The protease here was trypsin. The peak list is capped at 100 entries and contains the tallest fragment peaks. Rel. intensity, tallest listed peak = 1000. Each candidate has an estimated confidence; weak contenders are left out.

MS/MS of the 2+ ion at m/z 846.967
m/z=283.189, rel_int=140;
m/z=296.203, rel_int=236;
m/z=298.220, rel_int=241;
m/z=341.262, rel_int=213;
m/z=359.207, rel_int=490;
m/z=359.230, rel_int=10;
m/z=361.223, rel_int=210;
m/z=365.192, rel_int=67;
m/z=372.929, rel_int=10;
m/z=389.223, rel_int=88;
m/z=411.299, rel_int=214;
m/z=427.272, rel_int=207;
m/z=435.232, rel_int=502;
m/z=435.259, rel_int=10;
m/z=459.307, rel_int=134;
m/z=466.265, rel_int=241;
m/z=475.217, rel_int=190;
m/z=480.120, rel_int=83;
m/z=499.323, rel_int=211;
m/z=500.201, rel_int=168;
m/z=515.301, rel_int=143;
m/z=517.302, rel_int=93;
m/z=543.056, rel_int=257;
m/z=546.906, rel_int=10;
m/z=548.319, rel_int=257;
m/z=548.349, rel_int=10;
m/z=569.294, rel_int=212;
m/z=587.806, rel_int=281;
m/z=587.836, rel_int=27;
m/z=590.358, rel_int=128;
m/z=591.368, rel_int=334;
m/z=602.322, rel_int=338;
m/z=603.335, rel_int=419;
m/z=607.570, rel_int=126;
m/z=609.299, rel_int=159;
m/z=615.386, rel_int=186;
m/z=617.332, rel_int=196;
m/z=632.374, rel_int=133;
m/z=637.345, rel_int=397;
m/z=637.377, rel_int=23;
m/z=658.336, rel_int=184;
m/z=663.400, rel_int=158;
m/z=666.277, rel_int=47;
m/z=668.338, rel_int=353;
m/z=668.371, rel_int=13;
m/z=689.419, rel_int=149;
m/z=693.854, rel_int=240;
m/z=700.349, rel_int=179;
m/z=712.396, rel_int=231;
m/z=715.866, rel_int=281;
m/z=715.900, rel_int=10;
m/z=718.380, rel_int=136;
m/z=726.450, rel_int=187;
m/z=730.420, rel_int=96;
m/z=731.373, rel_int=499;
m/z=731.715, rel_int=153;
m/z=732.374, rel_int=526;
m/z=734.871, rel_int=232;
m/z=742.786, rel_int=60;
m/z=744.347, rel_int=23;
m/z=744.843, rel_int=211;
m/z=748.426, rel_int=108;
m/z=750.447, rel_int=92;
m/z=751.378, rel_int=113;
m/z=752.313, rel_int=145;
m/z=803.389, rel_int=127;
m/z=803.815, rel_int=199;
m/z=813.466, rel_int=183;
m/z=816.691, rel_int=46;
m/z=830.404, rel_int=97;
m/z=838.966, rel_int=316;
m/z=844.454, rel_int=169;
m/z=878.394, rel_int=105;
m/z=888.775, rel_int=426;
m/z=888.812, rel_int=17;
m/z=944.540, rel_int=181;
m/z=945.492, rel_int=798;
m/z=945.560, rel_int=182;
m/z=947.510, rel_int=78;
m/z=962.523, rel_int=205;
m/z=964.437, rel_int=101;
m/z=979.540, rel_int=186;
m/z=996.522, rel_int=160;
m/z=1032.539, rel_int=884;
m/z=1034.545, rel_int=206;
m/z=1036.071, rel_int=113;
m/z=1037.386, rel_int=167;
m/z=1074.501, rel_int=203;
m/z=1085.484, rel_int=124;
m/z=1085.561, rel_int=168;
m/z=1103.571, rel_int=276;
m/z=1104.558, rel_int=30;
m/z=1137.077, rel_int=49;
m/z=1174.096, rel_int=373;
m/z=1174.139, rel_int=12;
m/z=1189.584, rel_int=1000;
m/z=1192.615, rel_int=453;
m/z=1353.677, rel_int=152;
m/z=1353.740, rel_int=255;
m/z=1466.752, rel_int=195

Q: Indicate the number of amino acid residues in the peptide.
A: A total of 16 residues.

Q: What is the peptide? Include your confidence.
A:
1. LLIYSASTLESGVPSR 99%

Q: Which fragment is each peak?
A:
m/z 1032.539: y10
m/z 945.492: y9
m/z 731.373: y7
m/z 359.207: y3
m/z 668.338: y13-H2O^2
m/z 602.322: y6
m/z 1103.571: y11
m/z 1466.752: y14
m/z 944.540: b9-H2O
m/z 844.454: y8
m/z 1085.561: y11-H2O
m/z 1353.677: y13
m/z 515.301: y5
m/z 590.358: b5
m/z 748.426: b7
m/z 730.420: b7-H2O

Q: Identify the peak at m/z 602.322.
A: Ion: y6. m/z: 602.322. Corresponds to the last 6 residues (SGVPSR), charge 1+.

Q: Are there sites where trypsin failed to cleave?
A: None were missed.

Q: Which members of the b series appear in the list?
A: b5 and b7.

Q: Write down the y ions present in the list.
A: y3, y5, y6, y7, y8, y9, y10, y11, y13 and y14.